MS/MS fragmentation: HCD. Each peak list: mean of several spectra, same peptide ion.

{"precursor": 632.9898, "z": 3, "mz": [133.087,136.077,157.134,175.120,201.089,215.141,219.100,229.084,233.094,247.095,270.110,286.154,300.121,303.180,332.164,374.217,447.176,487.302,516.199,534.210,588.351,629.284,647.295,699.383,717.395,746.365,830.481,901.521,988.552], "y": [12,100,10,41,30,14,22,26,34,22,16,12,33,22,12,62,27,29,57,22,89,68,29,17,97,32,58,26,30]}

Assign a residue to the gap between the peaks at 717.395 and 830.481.
Spacing 113.086 -> leucine or isoleucine (L/I), residue mass 113.084.

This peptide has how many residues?
It has 17 residues.

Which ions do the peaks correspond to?
136.077: imm Y | 175.120: y1 | 201.089: internal-AE | 215.141: internal-TL | 219.100: a2 | 229.084: b2-H2O | 247.095: b2 | 286.154: y2-NH3 | 300.121: b3-H2O | 303.180: y2 | 374.217: y3 | 447.176: b4 | 487.302: y4 | 516.199: b5-H2O | 534.210: b5 | 588.351: y5 | 629.284: b6-H2O | 647.295: b6 | 699.383: y6-H2O | 717.395: y6 | 746.365: b7 | 830.481: y7 | 901.521: y8 | 988.552: y9

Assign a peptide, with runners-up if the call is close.
[+58.0055]-STAESIVYSALETLAQR, confident

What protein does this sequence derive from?
Small ribosomal subunit protein uS7 (rpsG, P02359), residues 37 to 53.